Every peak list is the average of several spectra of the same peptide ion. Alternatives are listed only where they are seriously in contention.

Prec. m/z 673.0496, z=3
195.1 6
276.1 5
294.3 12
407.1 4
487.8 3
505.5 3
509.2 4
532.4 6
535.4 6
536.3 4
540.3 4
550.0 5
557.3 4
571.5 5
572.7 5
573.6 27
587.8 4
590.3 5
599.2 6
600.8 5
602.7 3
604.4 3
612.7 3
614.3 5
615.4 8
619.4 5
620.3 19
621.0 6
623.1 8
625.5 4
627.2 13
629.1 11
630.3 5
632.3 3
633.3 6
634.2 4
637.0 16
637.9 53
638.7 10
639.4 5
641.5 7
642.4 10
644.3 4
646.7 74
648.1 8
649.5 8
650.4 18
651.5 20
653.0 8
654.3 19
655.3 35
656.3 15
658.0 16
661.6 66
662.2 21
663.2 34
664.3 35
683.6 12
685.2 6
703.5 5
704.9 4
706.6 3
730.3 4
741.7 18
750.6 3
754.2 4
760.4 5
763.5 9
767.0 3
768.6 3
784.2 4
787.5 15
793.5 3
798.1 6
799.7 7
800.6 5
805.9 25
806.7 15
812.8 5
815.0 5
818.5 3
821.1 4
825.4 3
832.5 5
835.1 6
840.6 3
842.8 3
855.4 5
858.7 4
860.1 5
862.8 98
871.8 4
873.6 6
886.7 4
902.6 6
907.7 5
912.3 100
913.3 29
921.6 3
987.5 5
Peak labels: 663.2 y5, 805.9 y14++, 862.8 y15++, 912.3 y16++, 654.3 y17+++, 195.1 b2, 294.3 b3, 535.4 b5, 650.4 b6, 763.5 b7, 620.3 b12-H2O++
Match: GHVLQDIPRPGSPLYLVR
Match confidence: high
Chemical formula: C92H149N27O24
Theoretical neutral mass: 2016.1269 Da
Share of listed intensity explained: 29%
Bonds covered: 8 of 17
Protein match: Pre-mRNA-splicing factor cwf10 (cwf10, O94316)
Order not fixed by the main ion series: P8-P13, L14-R18

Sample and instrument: The sample was sourced from Schizosaccharomyces pombe. Note that fragmentation was by CID. Fragments were measured at unit resolution, so match them within 0.5 m/z.